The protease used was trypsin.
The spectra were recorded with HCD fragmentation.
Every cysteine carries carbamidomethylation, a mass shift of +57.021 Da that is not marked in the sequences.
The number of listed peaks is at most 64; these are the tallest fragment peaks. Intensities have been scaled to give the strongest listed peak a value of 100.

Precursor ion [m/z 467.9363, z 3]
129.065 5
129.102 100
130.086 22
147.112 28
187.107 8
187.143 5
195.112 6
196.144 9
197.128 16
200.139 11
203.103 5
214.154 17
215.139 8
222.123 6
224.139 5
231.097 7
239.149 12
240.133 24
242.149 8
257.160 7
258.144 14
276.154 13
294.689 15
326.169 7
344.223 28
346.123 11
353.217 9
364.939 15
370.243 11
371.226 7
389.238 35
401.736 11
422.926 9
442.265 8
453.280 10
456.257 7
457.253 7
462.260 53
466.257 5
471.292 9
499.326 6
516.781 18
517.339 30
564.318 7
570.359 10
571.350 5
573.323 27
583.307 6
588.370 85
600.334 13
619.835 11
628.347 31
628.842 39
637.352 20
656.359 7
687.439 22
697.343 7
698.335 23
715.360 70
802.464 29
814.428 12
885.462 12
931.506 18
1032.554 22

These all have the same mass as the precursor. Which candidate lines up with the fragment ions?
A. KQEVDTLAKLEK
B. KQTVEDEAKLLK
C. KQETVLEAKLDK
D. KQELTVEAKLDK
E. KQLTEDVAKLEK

E fits best. Matched b and y ions stand at 12 for A, 6 for B, 5 for C, 8 for D and 23 for E.

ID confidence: confident, 99%
Ions assigned:
mz,ion
129.102,y1-H2O
130.086,y1-NH3
147.112,y1
187.143,internal-LT-CO
197.128,internal-LT-H2O
200.139,internal-AK
203.103,internal-TE-CO
214.154,internal-QL-CO
215.139,internal-LT
231.097,internal-TE
239.149,b2-H2O
240.133,b2-NH3
242.149,internal-QL
257.160,b2
258.144,y2-H2O
276.154,y2
294.689,y5²⁺
344.223,y6²⁺
346.123,internal-TED
353.217,b3-NH3
370.243,b3
371.226,y3-H2O
389.238,y3
401.736,y7²⁺
442.265,internal-AKLE
453.280,b4-H2O
457.253,y8-H2O²⁺
462.260,prec-NH3³⁺
466.257,y8²⁺
471.292,b4
499.326,y4-H2O
516.781,y9²⁺
564.318,y10-H2O²⁺
570.359,y5-H2O
573.323,y10²⁺
583.307,b5-NH3
588.370,y5
600.334,b5
619.835,b11-NH3²⁺
628.347,b11²⁺
628.842,y11-NH3²⁺
637.352,y11²⁺
687.439,y6
697.343,b6-H2O
698.335,b6-NH3
715.360,b6
802.464,y7
814.428,b7
885.462,b8
931.506,y8
1032.554,y9